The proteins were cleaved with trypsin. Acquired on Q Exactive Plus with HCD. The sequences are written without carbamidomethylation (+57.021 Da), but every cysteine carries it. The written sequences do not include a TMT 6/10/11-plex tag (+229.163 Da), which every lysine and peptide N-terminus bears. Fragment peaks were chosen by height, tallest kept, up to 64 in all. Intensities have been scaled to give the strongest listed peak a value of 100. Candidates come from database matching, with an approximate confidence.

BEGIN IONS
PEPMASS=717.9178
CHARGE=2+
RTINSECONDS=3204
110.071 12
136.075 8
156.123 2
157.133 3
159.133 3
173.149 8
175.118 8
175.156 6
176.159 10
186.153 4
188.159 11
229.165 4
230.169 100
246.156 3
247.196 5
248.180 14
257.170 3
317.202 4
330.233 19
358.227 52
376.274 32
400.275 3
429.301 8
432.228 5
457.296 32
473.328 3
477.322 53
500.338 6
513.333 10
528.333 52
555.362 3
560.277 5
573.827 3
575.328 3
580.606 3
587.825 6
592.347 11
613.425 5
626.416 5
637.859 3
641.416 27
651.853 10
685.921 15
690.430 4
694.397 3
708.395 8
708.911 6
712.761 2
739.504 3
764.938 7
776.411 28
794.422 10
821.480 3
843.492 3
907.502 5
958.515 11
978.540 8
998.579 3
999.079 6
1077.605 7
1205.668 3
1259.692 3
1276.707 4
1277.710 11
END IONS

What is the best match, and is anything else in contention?
QVALW[Oxidation]DTK, probability 0.90

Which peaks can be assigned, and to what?
230.169: tag ion
330.233: a1
358.227: b1
376.274: y1
429.301: a2
457.296: b2
477.322: y2
500.338: a3
528.333: b3
575.328: y3-17
592.347: y3
613.425: a4
641.416: b4
708.911: precursor-18^2
776.411: y4-18
794.422: y4
843.492: b5
907.502: y5
958.515: b6
978.540: y6
1077.605: y7

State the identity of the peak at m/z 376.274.
m/z 376.274 represents y1, namely the last residue (K), charge 1+.

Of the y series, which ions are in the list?
y1, y2, y3, y4, y5, y6 and y7.

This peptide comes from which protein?
Coronin-1A (Coro1a, O89053), residues 246 to 253.

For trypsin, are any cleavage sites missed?
No missed cleavages.